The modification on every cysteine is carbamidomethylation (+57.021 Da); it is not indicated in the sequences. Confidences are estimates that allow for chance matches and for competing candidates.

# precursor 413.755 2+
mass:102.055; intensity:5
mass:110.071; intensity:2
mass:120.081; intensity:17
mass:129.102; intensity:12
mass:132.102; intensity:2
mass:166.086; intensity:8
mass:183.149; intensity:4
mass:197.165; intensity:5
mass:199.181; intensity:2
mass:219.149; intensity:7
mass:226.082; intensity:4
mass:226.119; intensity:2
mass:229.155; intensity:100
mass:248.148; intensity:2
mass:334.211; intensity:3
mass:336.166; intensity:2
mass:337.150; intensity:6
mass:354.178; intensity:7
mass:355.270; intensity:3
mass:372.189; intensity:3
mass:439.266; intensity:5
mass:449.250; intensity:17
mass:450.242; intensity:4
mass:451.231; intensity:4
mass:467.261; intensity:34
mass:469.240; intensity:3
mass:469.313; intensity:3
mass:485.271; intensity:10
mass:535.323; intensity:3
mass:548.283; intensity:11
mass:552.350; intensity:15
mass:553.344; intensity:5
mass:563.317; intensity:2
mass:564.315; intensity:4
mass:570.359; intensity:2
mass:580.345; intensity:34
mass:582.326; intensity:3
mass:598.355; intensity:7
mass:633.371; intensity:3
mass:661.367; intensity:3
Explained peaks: 229.16 y2; 467.26 b4-18; 580.35 b5-18; 485.27 b4; 354.18 b3-18; 598.36 b5; 102.06 a1; 226.08 b2-18; 355.27 internal KLL; 372.19 b3; 469.31 internal NKLL; 132.10 y1; 570.36 a5
Top hit: ENKLLPL, probability 98%
Modifications: none
Elemental formula: C38H67N9O11
Theoretical neutral mass: 825.4960 Da
Bond coverage: 4 of 6
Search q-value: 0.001
Precursor neutral mass: 825.495 Da
Order not shown by the fragments: E1-K3

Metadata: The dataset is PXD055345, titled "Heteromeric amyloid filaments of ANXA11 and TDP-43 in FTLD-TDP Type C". This one is from Homo sapiens. Experimental condition: material: prefrontal cortex, sarkosyl-insoluble filament extract; clinical group: FTLD-TDP type C; extract: sarkosyl-insoluble, chymotrypsin digest; fraction: 3. Proteins were cut into peptides with chymotrypsin. Measured on Q Exactive Plus (HCD).